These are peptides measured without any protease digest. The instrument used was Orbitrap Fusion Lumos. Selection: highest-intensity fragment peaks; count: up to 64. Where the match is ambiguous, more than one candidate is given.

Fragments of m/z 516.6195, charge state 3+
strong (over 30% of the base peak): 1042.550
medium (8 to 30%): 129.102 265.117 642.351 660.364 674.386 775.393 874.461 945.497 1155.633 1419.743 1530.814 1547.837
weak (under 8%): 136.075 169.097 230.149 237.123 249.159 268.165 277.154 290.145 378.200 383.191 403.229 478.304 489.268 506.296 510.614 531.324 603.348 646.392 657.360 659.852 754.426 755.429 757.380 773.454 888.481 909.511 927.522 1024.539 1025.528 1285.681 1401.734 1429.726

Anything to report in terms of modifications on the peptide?
No modifications to list.

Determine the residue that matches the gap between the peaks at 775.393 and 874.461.
Here the gap is 99.068, a match for valine (V) with its residue mass of 99.068.

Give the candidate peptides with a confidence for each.
1. KTYLPAVDEKLRD, 0.99

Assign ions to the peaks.
y9 1042.55, y6 775.39, p 1547.84, y10 1155.63, y7 874.46, y5 660.36, b6 674.39, y5-H2O 642.35, y8 945.50, y12 1419.74, internal-TY 265.12, b4 506.30, y4 531.32, internal-TY-CO 237.12, internal-YL-CO 249.16, y3 403.23, b8 888.48, imm. Y 136.08, y11^2+ 659.85, y9-H2O 1024.54, internal-PAVD 383.19, p-H2O^3+ 510.61, internal-PA 169.10, y12-H2O 1401.73, b4-NH3 489.27, b5 603.35, b6-NH3 657.36, internal-YL 277.15, internal-TYL 378.20, y2 290.15, a6 646.39, internal-PAV 268.17, b7 773.45, b2 230.15, y9-NH3 1025.53, y6-H2O 757.38, a4 478.30

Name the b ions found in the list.
b2, b4, b5, b6, b7 and b8.

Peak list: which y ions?
y2, y3, y4, y5, y6, y7, y8, y9, y10, y11 and y12.